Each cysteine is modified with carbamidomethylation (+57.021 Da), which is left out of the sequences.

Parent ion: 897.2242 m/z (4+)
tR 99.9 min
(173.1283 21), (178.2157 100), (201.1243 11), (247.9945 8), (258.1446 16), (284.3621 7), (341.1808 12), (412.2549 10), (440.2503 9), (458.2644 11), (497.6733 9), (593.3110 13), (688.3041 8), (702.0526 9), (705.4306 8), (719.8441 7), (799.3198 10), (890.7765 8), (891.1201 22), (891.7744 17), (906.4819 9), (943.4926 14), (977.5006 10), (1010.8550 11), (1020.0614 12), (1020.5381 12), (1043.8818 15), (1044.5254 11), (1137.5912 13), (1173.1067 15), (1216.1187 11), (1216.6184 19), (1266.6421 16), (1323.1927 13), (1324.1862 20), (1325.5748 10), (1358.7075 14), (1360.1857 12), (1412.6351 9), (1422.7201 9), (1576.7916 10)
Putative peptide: SLTGVVNAQALTSAFSPHTKPW(+31.99)IGLAEALGTLM(+15.99)R
Conf.: 0.30
Close rivals: none
Measured neutral mass: 3584.868 Da
Labelled peaks: 173.1283 a(2) | 1216.6184 y(22)^2+ isotope | 258.1446 internal TGV | 1266.6421 y(23)^2+ | 1358.7075 y(25)^2+ | 1323.1927 y(24)^2+ | 593.3110 y(5) | 341.1808 b(4)-H2O | 1216.1187 y(22)^2+ | 201.1243 b(2) | 458.2644 b(5) | 977.5006 y(9) | 906.4819 y(8) | 440.2503 b(5)-H2O | 1422.7201 y(26)^2+

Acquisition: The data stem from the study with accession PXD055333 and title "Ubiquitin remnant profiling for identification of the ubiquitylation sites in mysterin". Source organism: Homo sapiens. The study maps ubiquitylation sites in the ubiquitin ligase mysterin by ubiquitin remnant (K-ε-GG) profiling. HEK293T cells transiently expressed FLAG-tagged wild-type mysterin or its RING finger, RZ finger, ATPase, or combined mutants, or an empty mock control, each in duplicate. Conditions of this sample: strain: HEK293T; material: cells; genotype: mysterin RING finger mutant (H4014N) overexpression; extract: K-ε-GG ubiquitin remnant peptide enrichment. Cleavage enzyme: trypsin. For these measurements the instrument was Orbitrap Fusion Lumos and fragmentation was done by HCD.